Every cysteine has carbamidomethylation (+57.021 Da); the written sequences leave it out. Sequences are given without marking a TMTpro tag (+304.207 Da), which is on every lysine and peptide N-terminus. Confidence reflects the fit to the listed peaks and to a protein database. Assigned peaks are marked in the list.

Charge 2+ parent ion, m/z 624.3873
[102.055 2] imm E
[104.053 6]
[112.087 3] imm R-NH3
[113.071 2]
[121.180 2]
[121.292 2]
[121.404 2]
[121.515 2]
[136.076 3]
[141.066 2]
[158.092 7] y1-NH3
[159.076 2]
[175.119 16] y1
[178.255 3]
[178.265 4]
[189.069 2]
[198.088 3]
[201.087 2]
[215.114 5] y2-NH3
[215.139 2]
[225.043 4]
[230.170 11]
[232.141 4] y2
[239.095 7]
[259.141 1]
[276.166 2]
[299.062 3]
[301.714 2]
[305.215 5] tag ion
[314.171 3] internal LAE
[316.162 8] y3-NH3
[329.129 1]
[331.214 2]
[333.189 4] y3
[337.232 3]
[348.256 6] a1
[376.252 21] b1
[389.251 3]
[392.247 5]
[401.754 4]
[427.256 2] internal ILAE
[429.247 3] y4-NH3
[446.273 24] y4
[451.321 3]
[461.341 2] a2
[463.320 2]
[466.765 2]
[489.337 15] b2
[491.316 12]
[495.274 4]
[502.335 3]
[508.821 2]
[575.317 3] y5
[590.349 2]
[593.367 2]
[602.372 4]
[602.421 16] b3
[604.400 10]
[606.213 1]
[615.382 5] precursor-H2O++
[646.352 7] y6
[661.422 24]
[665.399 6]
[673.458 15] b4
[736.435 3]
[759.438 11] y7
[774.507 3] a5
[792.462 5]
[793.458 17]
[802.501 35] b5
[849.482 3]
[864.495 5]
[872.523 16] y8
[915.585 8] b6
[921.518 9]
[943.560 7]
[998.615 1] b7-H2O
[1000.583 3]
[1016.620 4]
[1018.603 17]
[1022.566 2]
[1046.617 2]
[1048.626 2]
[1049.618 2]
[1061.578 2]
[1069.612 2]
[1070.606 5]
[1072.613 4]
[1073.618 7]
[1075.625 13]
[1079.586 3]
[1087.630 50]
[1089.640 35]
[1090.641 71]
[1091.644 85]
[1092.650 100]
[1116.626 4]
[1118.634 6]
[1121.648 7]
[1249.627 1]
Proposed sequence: AILAELTGR
Confidence: 99%
Mods: only the fixed ones
Chemical formula: C49[13C]7H99N13[15N]2O16
Calculated monoisotopic mass: 1246.7570 Da
Error: +2.5 ppm
Cleavages seen: 8 of 8
Order not fixed by the main ion series: none

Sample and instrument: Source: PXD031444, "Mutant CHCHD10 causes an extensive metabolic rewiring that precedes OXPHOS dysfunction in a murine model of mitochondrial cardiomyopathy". The sample was sourced from Mus musculus. Conditions of this sample: material: heart. Enzyme: trypsin. Acquisition: HCD on Orbitrap Fusion Lumos.